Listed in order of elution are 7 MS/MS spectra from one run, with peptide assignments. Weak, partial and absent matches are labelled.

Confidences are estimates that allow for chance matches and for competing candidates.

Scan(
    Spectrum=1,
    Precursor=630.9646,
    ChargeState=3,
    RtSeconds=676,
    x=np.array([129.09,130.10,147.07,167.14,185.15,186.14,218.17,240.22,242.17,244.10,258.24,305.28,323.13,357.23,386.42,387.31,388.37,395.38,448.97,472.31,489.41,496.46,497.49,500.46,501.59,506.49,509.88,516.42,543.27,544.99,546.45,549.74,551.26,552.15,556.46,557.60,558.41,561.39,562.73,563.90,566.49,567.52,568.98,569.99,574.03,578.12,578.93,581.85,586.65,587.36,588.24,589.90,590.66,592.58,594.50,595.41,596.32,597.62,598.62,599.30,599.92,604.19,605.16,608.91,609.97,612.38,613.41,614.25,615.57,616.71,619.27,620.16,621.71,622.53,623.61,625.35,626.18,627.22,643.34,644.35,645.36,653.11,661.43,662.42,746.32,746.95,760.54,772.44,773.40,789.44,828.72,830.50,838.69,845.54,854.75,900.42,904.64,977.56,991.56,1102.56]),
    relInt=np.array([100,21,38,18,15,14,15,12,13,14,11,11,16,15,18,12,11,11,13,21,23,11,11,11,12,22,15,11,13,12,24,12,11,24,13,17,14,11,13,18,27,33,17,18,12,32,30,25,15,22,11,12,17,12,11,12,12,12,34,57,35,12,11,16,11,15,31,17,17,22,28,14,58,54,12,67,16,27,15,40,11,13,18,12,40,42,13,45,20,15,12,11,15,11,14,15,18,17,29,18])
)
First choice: RAEDN[Deamidated]GQQSDQDKLSAK
Match confidence: 0.95
Other possibilities: none found
Calculated mass: 1889.8715 Da | Cleavages seen: 13 of 16 | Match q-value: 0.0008
Peak labels: {"147.07": "y1", "218.17": "y2", "305.28": "y3", "546.45": "y5", "661.43": "y6", "789.44": "y7", "904.64": "y8", "991.56": "y9", "496.46": "y9^2+", "653.11": "y12^2+", "357.23": "b3", "472.31": "b4", "587.36": "b5", "644.35": "b6", "772.44": "b7", "900.42": "b8", "1102.56": "b10", "129.09": "a1 or y1-H2O", "625.35": "p-H2O^3+", "588.24": "b5 13C", "645.36": "b6 13C", "773.40": "b7 13C"}

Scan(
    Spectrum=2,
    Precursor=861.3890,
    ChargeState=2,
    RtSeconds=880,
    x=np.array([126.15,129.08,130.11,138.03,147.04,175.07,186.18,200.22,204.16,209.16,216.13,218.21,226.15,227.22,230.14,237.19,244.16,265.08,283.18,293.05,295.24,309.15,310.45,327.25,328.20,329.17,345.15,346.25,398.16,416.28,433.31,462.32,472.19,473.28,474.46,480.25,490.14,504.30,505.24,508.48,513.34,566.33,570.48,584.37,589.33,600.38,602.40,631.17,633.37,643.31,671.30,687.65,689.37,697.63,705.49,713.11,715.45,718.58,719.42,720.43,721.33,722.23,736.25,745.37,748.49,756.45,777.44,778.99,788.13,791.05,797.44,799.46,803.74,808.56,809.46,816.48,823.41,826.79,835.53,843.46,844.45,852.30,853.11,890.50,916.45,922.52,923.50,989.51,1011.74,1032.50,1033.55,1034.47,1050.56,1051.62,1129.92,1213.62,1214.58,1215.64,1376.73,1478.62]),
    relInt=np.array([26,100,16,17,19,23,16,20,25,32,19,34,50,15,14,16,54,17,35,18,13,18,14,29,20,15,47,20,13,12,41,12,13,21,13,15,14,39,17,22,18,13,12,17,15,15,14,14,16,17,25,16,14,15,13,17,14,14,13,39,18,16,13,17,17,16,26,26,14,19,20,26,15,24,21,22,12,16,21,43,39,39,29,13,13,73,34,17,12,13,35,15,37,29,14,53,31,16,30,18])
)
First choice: DKTYYQSDSEASQAK at M+1
Match confidence: 0.99
Other possibilities: none found
Calculated mass: 1719.7588 Da | Cleavages seen: 13 of 14 | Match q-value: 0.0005
Peak labels: {"147.04": "y1", "218.21": "y2", "346.25": "y3", "433.31": "y4", "504.30": "y5", "633.37": "y6", "720.43": "y7", "835.53": "y8", "922.52": "y9", "1050.56": "y10", "1213.62": "y11", "1376.73": "y12", "244.16": "b2", "345.15": "b3", "671.30": "b5", "799.46": "b6", "129.08": "y1-H2O", "200.22": "y2-H2O", "416.28": "y4-NH3", "1032.50": "y10-H2O", "1033.55": "y10-NH3", "226.15": "b2-H2O", "327.25": "b3-H2O", "216.13": "a2", "480.25": "a4", "643.31": "a5", "852.30": "p-H2O^2+", "505.24": "y5 13C", "721.33": "y7 13C", "923.50": "y9 13C", "1034.47": "y10-NH3 13C", "1051.62": "y10 13C", "1214.58": "y11 13C"}

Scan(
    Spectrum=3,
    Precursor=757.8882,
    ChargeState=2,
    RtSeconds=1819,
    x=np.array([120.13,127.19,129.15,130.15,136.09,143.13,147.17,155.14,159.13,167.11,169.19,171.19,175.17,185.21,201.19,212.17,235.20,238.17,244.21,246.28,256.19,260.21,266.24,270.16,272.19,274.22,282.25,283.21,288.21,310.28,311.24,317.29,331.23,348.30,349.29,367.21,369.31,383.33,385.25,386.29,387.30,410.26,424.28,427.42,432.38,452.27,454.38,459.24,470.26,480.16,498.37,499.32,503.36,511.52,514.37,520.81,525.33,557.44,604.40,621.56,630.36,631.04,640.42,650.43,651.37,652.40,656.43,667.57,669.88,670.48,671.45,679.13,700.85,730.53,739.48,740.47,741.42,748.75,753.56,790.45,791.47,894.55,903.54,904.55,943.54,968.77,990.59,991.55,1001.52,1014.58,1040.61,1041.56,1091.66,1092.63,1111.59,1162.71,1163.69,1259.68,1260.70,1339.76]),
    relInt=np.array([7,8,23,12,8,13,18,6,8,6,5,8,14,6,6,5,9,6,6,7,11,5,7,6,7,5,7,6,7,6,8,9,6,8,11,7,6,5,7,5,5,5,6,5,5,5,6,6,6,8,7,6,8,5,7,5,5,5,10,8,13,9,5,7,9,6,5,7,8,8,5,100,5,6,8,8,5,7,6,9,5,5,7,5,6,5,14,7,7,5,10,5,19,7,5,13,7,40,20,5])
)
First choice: TGPPATSLE[Carbamidomethyl]TADAVK
Match confidence: 0.75
Other possibilities: none found
Peak labels: {"147.17": "y1", "246.28": "y2", "317.29": "y3", "432.38": "y4", "503.36": "y5", "604.40": "y6", "790.45": "y7", "903.54": "y8", "452.27": "y8^2+", "990.59": "y9", "1091.66": "y10", "1162.71": "y11", "1259.68": "y12", "630.36": "y12^2+", "679.13": "y13^2+", "159.13": "b2", "256.19": "b3", "424.28": "b5", "525.33": "b6", "129.15": "y1-H2O", "1339.76": "y13-NH3", "669.88": "y13-H2O^2+", "238.17": "b3-H2O", "791.47": "y7 13C", "904.55": "y8 13C", "991.55": "y9 13C", "1092.63": "y10 13C", "1163.69": "y11 13C", "1260.70": "y12 13C"}

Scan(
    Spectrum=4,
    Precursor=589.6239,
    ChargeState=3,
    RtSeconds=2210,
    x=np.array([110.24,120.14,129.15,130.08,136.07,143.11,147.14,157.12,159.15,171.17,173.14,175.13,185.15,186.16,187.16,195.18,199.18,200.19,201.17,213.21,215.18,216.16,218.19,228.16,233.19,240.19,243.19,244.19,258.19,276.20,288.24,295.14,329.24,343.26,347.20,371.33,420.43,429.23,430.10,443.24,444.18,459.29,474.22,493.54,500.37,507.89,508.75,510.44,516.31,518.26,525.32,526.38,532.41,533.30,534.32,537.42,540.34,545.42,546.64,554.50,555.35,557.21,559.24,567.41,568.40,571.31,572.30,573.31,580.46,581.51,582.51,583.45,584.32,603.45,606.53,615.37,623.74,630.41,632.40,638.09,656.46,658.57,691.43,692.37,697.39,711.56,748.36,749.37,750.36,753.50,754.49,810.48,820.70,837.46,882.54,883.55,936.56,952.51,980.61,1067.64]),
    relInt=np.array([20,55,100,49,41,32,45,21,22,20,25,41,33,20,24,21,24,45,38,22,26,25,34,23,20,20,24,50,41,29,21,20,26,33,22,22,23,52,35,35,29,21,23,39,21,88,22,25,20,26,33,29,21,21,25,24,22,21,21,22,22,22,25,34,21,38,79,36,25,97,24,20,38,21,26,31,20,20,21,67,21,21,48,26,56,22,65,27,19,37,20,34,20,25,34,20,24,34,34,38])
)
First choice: [Carbamidomethyl]-FRTNDGHEFLFQAK
Match confidence: 0.70
Other possibilities: none found
Peak labels: {"147.14": "y1", "218.19": "y2", "606.53": "y5", "753.50": "y6", "882.54": "y7", "510.44": "y8^2+", "691.43": "b5", "748.36": "b6", "443.24": "b7^2+", "507.89": "b8^2+", "581.51": "b9^2+", "638.09": "b10^2+", "711.56": "b11^2+", "129.15": "y1-H2O", "200.19": "y2-H2O", "329.24": "y3-NH3", "343.26": "b2-H2O", "120.14": "imm. F", "692.37": "b5 13C", "749.37": "b6 13C", "754.49": "y6 13C", "883.55": "y7 13C"}

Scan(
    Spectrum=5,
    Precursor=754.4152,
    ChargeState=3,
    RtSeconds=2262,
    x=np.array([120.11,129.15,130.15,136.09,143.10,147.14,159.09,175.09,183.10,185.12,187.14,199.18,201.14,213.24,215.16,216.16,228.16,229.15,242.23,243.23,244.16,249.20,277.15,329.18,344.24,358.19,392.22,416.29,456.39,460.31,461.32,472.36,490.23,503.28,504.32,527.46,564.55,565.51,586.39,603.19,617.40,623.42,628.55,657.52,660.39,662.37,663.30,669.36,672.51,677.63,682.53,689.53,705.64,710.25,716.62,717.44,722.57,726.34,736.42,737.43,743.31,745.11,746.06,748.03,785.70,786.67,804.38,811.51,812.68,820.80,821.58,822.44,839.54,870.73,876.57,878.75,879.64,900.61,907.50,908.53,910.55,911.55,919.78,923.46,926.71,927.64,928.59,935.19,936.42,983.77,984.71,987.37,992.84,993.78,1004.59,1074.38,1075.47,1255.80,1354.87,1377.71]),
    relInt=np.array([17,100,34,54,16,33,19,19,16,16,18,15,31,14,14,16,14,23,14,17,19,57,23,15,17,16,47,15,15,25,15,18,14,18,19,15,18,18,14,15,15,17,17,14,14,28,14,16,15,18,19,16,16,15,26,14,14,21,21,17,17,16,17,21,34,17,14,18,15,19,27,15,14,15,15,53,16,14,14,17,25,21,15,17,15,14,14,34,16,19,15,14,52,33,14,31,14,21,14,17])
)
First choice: LYDIDASKVNTLVRPDGQKK at M+1
Match confidence: 0.99
Other possibilities: none found
Calculated mass: 2259.2223 Da | Cleavages seen: 10 of 19 | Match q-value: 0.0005
Peak labels: {"147.14": "y1", "460.31": "y4", "672.51": "y6", "1255.80": "y11", "628.55": "y11^2+", "1354.87": "y12", "785.70": "y14^2+", "878.75": "y16^2+", "935.19": "y17^2+", "992.84": "y18^2+", "1074.38": "y19^2+", "277.15": "b2", "392.22": "b3", "503.28": "b9^2+", "129.15": "y1-H2O", "811.51": "y7-NH3", "910.55": "y8-NH3", "249.20": "a2", "136.09": "imm. Y"}

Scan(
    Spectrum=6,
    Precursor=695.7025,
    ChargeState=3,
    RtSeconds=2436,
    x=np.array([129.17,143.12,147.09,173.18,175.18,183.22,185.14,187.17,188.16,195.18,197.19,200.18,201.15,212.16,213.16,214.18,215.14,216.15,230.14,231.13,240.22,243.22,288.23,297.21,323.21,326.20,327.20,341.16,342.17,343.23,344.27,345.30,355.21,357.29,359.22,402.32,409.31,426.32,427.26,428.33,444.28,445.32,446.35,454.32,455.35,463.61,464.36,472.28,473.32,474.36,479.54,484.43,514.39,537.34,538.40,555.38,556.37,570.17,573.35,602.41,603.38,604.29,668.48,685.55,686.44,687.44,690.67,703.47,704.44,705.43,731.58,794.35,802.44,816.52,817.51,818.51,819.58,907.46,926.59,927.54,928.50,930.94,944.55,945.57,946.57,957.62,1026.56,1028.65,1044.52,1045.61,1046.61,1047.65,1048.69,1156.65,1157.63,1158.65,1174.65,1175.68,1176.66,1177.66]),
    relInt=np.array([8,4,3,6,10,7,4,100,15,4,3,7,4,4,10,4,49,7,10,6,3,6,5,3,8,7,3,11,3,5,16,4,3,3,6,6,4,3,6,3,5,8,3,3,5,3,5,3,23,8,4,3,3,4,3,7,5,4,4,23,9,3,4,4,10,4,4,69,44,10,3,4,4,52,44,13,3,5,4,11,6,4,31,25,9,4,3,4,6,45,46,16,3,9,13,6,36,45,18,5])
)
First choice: no peptide assigned

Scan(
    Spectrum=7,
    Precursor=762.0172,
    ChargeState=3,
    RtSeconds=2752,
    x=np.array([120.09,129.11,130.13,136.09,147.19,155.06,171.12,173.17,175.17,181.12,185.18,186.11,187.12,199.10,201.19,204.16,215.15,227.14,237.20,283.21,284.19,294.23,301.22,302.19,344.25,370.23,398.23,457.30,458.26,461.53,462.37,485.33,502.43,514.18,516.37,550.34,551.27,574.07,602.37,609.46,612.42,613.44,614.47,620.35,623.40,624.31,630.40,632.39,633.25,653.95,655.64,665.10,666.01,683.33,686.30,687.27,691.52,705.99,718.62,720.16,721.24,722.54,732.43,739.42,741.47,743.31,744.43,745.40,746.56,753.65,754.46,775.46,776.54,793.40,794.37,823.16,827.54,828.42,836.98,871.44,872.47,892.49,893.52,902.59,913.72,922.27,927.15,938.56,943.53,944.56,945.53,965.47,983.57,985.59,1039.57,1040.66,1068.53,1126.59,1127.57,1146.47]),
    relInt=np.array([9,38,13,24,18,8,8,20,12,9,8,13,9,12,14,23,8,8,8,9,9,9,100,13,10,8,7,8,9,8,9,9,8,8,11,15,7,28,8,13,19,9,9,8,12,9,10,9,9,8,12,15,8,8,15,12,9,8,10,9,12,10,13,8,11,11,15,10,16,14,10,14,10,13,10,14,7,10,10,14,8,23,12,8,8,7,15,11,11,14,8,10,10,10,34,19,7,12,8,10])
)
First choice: C[Pyro-carbamidomethyl]VDRGDGKC[Carbamidomethyl]DVTYYPTIPGK
Match confidence: 0.65
Other possibilities: none found
Peak labels: {"147.19": "y1", "204.16": "y2", "301.22": "y3", "612.42": "y6", "775.46": "y7", "938.56": "y8", "1039.57": "y9", "514.18": "b4", "686.30": "b6", "743.31": "b7", "871.44": "b8", "516.37": "b9^2+", "1146.47": "b10", "623.40": "b11^2+", "836.98": "b14^2+", "129.11": "y1-H2O", "186.11": "y2-H2O", "283.21": "y3-H2O", "215.15": "a2", "136.09": "imm. Y", "613.44": "y6 13C", "872.47": "b8 13C", "1040.66": "y9 13C"}

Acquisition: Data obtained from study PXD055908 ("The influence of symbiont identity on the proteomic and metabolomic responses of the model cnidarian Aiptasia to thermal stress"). The sample was obtained from Exaiptasia diaphana. Conditions of this sample: material: host tissue fraction (symbionts removed). Peptides were produced with trypsin as the protease. Instrument = Orbitrap Fusion Lumos; fragmentation = HCD. MS2 resolution: low (0.5 m/z tolerance).